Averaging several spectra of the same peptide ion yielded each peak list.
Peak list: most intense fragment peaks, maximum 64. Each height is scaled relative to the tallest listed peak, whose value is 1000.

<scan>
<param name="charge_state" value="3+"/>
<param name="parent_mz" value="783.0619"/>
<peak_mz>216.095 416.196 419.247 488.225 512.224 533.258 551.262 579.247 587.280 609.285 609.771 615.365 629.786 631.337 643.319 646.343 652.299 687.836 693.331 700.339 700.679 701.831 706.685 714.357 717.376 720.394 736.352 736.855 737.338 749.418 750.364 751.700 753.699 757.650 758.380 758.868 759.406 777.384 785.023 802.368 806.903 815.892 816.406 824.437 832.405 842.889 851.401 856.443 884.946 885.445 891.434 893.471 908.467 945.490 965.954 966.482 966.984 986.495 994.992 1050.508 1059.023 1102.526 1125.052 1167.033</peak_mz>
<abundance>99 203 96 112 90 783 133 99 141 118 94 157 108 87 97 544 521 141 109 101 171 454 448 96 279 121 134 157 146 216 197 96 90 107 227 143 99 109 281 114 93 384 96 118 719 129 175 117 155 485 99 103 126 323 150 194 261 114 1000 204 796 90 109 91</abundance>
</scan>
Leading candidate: VMQGYGVRPDAEVLDAIDTAAR
Conf.: 99%
Chemical formula: C100H163N29O34S
Matched intensity: 62%
Bond coverage: 13 of 21
Peak identities: 533.258 y5 | 646.343 y6 | 717.376 y7 | 832.405 y8 | 945.490 y9 | 806.903 y15^2 | 856.443 y16^2 | 884.946 y17^2 | 966.482 y18^2 | 994.992 y19^2 | 1059.023 y20^2 | 416.196 b4 | 579.247 b5 | 891.434 b8 | 652.299 b12^2 | 701.831 b13^2 | 758.380 b14^2 | 815.892 b15^2 | 851.401 b16^2 | 700.339 y7-NH3 | 986.495 y19-NH3^2 | 1050.508 y20-NH3^2 | 693.331 b13-NH3^2 | 842.889 b16-NH3^2 | 551.262 a5 | 777.384 prec-NH3^3 | 512.224 PDAEV internal | 816.406 b15^2 iso1 | 966.984 y18^2 iso1

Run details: The sample was taken from Zea mays. The technique used to fragment the peptides was CID.